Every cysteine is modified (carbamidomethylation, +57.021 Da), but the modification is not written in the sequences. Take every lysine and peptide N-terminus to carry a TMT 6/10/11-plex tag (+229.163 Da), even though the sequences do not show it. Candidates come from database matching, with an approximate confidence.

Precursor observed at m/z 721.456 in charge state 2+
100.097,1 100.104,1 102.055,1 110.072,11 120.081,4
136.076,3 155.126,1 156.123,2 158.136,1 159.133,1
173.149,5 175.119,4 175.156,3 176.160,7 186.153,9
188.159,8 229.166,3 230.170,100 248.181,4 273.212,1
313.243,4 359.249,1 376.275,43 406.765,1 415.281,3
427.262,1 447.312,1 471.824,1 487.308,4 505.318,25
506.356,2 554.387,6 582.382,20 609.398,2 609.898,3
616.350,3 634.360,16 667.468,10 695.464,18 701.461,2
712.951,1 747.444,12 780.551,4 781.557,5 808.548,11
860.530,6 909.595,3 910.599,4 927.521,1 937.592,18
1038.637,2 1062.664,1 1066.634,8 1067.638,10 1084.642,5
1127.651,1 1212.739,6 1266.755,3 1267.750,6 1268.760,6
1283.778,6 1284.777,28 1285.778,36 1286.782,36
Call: VRPLLEEK
Reliability: 85%
Runners-up: another sequence or form - 15%
Mods: only the fixed ones | Explained intensity: 54% | Cleavages seen: 5 of 7 | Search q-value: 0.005 | Protein's organism: Mus musculus | Order not shown by the fragments: V1-P3
Fragment ions: [(230.170, "whole tag"), (376.275, "y1"), (505.318, "y2"), (582.382, "b3"), (695.464, "b4"), (937.592, "b6"), (634.360, "y3"), (747.444, "y4"), (808.548, "b5"), (1067.638, "b7 isotope"), (1066.634, "b7"), (554.387, "a3"), (860.530, "y5"), (487.308, "y2-H2O"), (616.350, "y3-H2O"), (359.249, "y1-NH3"), (102.055, "immonium E"), (712.951, "prec-NH3++")]

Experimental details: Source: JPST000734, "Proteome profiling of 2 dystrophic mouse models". The sample was taken from Mus musculus. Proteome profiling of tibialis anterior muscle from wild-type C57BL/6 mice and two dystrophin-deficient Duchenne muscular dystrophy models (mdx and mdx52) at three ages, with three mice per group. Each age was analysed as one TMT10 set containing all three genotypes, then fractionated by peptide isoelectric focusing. Recorded for this sample: strain: C57BL/6 background; material: tibialis anterior muscle; health: mixed: healthy and Duchenne muscular dystrophy models; multiplexed genotypes: wild type, mdx, mdx52 (3 mice each); fraction: IEF fraction 56. Proteolysis was carried out with trypsin. Tandem mass spectra were obtained on Q Exactive by means of HCD fragmentation.